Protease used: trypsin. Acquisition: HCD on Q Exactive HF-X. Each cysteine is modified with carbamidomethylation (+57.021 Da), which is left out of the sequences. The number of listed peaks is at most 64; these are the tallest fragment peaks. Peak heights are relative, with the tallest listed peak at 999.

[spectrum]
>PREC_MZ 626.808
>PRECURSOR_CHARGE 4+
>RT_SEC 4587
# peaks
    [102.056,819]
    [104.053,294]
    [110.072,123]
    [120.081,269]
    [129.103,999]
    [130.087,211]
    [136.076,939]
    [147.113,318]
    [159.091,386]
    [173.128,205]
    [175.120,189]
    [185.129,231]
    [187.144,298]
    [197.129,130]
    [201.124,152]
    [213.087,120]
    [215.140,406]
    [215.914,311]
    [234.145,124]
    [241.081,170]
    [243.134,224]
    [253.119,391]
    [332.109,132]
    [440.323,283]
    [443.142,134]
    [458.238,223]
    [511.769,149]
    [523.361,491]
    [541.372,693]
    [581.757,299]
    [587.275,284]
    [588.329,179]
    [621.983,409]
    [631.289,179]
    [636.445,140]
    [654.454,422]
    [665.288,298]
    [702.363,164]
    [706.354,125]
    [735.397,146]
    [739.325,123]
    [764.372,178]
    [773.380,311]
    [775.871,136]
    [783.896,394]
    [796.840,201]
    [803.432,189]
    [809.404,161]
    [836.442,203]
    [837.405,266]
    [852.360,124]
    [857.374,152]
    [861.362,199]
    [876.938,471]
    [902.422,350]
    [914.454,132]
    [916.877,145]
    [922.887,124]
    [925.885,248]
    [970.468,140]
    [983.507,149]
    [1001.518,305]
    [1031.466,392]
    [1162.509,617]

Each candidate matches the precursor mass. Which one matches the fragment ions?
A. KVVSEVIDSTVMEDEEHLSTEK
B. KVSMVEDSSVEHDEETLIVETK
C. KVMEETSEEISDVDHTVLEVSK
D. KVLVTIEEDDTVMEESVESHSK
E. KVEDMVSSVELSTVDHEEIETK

Answer: D
b and y ion matches: 1 for A, 1 for B, 3 for C, 17 for D and 1 for E.

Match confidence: near certain
Peak labels:
102.056  imm(E)
104.053  imm(M)
110.072  imm(H)
129.103  y1-H2O
130.087  y1-NH3
147.113  y1
234.145  y2
332.109  internal-DDT
440.323  b4
458.238  y4
523.361  b5-H2O
541.372  b5
581.757  y10^2
587.275  y5
631.289  y11^2
636.445  b6-H2O
654.454  b6
739.325  y13^2
773.380  y7
796.840  y14^2
852.360  y15-H2O^2
861.362  y15^2
902.422  y8
916.877  y16-H2O^2
925.885  y16^2
1031.466  y9
1162.509  y10